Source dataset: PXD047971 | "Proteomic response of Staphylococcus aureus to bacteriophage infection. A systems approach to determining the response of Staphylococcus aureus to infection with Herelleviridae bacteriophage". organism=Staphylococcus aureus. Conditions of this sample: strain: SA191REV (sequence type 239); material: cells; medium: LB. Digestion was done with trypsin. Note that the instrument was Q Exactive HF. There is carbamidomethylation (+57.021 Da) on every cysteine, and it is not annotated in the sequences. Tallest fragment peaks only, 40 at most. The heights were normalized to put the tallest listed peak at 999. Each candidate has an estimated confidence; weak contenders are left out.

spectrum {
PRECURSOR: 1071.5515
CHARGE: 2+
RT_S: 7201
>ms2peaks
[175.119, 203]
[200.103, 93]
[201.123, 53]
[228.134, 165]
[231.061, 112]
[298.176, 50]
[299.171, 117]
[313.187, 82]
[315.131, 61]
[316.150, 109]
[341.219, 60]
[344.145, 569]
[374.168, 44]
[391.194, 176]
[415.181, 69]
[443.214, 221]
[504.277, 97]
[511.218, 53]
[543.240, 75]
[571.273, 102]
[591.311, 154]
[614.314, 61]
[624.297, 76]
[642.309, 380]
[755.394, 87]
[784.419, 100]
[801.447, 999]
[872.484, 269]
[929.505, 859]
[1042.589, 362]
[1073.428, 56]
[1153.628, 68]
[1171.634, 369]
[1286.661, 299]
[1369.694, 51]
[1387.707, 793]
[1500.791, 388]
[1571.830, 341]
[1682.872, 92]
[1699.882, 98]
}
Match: DDIVQAITDELGAPLSLSER
Probability: 99%
Modified residues: none; Precursor mass error: +1.5 ppm; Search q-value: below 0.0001; From protein: Putative aldehyde dehydrogenase (SAV2122, Q99SD6); Location: 82-101; Species: Staphylococcus aureus; Neutral mass: 2141.088 Da; Order not shown by the fragments: P14-L15, S18-E19
Peak assignments: 801.447 [y(7)] | 929.505 [y(9)] | 1387.707 [y(13)] | 344.145 [b(3)] | 1500.791 [y(14)] | 642.309 [b(6)] | 1171.634 [y(11)] | 1042.589 [y(10)] | 1571.830 [y(15)] | 1286.661 [y(12)] | 872.484 [y(8)] | 443.214 [b(4)] | 175.119 [y(1)] | 391.194 [y(3)] | 228.134 [int(VQ)] | 591.311 [y(5)] | 299.171 [int(VQA)] | 231.061 [b(2)] | 316.150 [a(3)] | 571.273 [b(5)] | 784.419 [y(7)-NH3] | 1699.882 [y(16)] | 504.277 [y(4)] | 200.103 [int(QA)] | 1682.872 [y(16)-NH3] | 755.394 [b(7)] | 313.187 [int(QAI)] | 624.297 [b(6)-H2O] | 415.181 [int(DELG)] | 1153.628 [y(11)-H2O] | 614.314 [a(6)] | 341.219 [int(IVQ)] | 201.123 [int(LS)] | 1369.694 [y(13)-H2O] | 298.176 [int(PLS)] | 374.168 [y(3)-NH3]